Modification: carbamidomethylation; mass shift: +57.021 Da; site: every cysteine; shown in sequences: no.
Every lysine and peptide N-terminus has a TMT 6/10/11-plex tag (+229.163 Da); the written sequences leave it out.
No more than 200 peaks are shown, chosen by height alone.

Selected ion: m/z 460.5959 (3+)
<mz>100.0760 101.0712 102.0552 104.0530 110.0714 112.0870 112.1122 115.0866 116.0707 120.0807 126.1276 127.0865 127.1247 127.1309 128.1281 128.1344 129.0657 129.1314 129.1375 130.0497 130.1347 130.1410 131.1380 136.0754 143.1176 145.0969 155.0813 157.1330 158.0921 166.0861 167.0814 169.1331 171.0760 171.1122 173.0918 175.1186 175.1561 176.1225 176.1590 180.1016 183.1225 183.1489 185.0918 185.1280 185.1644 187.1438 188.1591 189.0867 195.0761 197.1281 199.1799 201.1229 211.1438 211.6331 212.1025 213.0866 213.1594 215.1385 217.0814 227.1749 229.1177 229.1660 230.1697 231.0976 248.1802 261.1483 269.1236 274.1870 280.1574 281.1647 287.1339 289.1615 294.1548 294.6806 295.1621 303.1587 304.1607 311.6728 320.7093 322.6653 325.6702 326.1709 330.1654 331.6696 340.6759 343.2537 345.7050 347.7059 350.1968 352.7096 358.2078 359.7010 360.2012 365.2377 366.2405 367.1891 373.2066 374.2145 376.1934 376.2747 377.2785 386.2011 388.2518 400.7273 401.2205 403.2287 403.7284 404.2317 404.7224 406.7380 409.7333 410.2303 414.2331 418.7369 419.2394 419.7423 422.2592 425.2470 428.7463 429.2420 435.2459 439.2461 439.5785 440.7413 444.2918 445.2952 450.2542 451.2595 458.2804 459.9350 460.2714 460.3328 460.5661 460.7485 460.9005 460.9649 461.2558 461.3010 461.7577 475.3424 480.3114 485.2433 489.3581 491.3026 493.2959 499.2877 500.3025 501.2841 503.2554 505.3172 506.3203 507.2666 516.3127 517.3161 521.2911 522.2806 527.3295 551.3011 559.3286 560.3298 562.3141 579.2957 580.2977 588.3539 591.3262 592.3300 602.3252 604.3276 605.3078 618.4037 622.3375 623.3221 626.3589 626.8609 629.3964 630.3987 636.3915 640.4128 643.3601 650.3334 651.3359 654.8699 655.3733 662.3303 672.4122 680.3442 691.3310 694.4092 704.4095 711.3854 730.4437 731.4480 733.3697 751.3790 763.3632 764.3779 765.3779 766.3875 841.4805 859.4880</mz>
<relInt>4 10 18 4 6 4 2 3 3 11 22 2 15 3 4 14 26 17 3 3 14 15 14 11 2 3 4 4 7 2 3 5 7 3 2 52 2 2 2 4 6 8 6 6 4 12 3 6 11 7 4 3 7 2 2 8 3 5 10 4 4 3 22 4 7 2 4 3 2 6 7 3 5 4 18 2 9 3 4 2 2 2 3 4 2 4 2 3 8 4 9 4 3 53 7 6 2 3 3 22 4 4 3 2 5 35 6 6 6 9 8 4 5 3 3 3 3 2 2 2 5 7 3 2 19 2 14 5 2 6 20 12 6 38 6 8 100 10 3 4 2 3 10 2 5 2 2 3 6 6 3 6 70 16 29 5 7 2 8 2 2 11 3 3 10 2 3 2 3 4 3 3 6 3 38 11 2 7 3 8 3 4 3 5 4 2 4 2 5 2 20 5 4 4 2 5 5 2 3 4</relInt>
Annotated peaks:
- y1, 175.1186
- y2, 304.1607
- y3, 403.2287
- y4, 516.3127
- y5, 629.3964
- y6, 730.4437
- y7, 859.4880
- b3, 521.2911
- b4, 650.3334
- b5, 751.3790
- y1-NH3, 158.0921
- y2-NH3, 287.1339
- y3-NH3, 386.2011
- y4-NH3, 499.2877
- y7-H2O, 841.4805
- b5-H2O, 733.3697
- a3, 493.2959
- a4, 622.3375
- immonium E, 102.0552
- immonium R-NH3, 112.0870
- immonium Y, 136.0754
- intact tag, 230.1697
- reporter, 126.1276
- reporter, 127.1247
- reporter, 127.1309
- reporter, 128.1281
- reporter, 128.1344
- reporter, 129.1314
- reporter, 129.1375
- reporter, 130.1347
- reporter, 130.1410
- reporter, 131.1380
- y1 M+1, 176.1225
- y3 M+1, 404.2317
- y4 M+1, 517.3161
- y5 M+1, 630.3987
- b4 M+1, 651.3359
- y6 M+1, 731.4480
Proposed peptide: AGYETILVER [99%]
Error: -0.0 ppm
Backbone bonds with an ion: 7 of 9
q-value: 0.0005
Stretches of unproven order: A1-Y3

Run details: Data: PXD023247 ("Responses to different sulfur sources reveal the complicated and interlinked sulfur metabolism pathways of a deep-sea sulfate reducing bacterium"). This sample is of Oceanidesulfovibrio marinus origin. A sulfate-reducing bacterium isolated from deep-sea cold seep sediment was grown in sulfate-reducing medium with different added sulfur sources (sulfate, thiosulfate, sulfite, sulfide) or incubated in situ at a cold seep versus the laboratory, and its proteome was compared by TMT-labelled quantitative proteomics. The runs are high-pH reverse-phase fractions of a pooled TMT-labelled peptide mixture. Experimental condition: run type: fraction series; strain: CS1; material: cells. Digest: trypsin. The instrument in this experiment was Q Exactive Plus; ions were fragmented by HCD.